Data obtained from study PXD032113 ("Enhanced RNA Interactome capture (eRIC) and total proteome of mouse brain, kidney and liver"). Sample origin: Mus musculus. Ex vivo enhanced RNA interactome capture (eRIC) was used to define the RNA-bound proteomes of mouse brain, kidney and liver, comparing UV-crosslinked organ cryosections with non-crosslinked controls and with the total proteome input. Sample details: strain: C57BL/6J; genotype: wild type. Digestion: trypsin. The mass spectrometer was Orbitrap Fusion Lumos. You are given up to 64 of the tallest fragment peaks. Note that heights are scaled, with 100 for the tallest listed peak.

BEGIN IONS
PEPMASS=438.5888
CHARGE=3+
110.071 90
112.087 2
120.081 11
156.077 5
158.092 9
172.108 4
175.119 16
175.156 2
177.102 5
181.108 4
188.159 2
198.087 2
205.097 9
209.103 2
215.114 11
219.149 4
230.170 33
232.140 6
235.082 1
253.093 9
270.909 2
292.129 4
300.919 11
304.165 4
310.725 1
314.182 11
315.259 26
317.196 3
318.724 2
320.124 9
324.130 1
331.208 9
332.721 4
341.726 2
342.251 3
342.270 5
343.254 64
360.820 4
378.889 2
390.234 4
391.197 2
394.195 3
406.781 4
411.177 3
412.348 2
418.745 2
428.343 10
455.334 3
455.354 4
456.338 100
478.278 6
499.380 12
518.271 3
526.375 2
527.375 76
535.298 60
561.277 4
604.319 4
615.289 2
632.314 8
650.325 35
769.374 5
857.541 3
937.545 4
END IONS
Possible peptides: {"[TMT6plex]-ILAHN[Deamidated]GFVGR": "confident"}
PTMs: a TMT 6/10/11-plex tag on the N-terminus and deamidation on N5 | Calculated monoisotopic mass: 1312.7455 Da | Precursor error: -0.7 ppm | From protein: Insulin-like growth factor 2 mRNA-binding protein 2 (Igf2bp2, Q5SF07) | Location: 272-281 | Precursor neutral mass: 1312.745 Da
Fragment annotation:
* 110.071 = imm H
* 112.087 = imm R-NH3
* 120.081 = imm F
* 158.092 = y1-NH3
* 175.119 = y1
* 177.102 = internal-GF-CO
* 181.108 = internal-AH-CO
* 205.097 = internal-GF
* 209.103 = internal-AH
* 215.114 = y2-NH3
* 230.170 = whole tag
* 232.140 = y2
* 253.093 = internal-HN[Deamidated]
* 304.165 = internal-GFV
* 314.182 = y3-NH3
* 315.259 = a1
* 320.124 = internal-N[Deamidated]GF
* 324.130 = internal-AHN[Deamidated]
* 331.208 = y3
* 332.721 = b4++
* 343.254 = b1
* 390.234 = b5++
* 394.195 = y7++
* 418.745 = b6++
* 428.343 = a2
* 456.338 = b2
* 478.278 = y4
* 499.380 = a3
* 518.271 = y5-NH3
* 527.375 = b3
* 535.298 = y5
* 650.325 = y6